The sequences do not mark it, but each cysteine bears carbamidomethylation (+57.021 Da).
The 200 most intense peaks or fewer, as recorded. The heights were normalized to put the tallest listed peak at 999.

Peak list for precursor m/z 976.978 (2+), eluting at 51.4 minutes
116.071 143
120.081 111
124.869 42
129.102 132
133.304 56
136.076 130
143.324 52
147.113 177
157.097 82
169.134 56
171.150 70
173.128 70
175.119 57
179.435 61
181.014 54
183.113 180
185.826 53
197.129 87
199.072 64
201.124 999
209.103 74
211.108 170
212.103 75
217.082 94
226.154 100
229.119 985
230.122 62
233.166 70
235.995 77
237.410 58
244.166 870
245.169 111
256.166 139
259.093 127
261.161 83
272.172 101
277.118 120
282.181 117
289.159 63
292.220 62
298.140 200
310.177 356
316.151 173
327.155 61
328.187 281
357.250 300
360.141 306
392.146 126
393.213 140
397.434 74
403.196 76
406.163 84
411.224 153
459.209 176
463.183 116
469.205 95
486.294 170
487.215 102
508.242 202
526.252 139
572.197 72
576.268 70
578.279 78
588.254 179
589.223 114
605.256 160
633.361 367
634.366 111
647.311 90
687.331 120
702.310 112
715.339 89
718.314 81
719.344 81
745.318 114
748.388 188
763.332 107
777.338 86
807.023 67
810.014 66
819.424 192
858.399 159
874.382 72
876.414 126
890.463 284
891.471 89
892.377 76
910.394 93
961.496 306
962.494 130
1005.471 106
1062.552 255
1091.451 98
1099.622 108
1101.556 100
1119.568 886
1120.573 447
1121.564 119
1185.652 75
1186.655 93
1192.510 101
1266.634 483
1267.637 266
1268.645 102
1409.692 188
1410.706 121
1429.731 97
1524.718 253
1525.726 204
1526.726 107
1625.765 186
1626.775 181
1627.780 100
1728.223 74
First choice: EVVTDE(+14.02)FGTAAADFELPK (90%)
Modified residues: methylation on E6
Elemental formula: C88H133N19O31
Calculated monoisotopic mass: 1951.9415 Da
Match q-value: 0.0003
Order taken from the database: E1-V2
Peak annotations: imm. F 120.081; y(1)-H2O 129.102; y(1) 147.113; int(TD-H2O) 199.072; a(2) 201.124; b(2)-H2O 211.108; int(TD) 217.082; y(2)-H2O 226.154; b(2) 229.119; b(2) isotope 230.122; y(2) 244.166; y(2) isotope 245.169; int(DE(+14.02)) 259.093; int(FE) 277.118; int(VTD-H2O) 298.140; b(3)-H2O 310.177; int(VTD) 316.151; b(3) 328.187; y(3) 357.250; int(TDE(+14.02)) 360.141; int(DFE) 392.146; int(DE(+14.02)F) 406.163; b(4)-H2O 411.224; int(VTDE(+14.02)) 459.209; int(DE(+14.02)FG) 463.183; y(4) 486.294; b(5)-H2O 526.252; y(5) 633.361; y(5) isotope 634.366; y(6) 748.388; y(7) 819.424; y(8) 890.463; y(8) isotope 891.471; y(9) 961.496; y(9) isotope 962.494; y(10) 1062.552; y(11)-H2O 1101.556; y(11) 1119.568; y(11) isotope 1120.573; y(12) 1266.634; y(12) isotope 1267.637; y(12) 2nd isotope 1268.645; y(13) 1409.692; y(13) isotope 1410.706; y(14) 1524.718; y(14) isotope 1525.726; y(14) 2nd isotope 1526.726; y(15) 1625.765; y(15) isotope 1626.775; y(15) 2nd isotope 1627.780

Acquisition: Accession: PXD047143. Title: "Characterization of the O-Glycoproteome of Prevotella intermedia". Sample species: Prevotella intermedia ATCC 25611 = DSM 20706. Sample conditions: strain: ATCC 25611. The digestion used trypsin. Spectrometer: Orbitrap Fusion Lumos.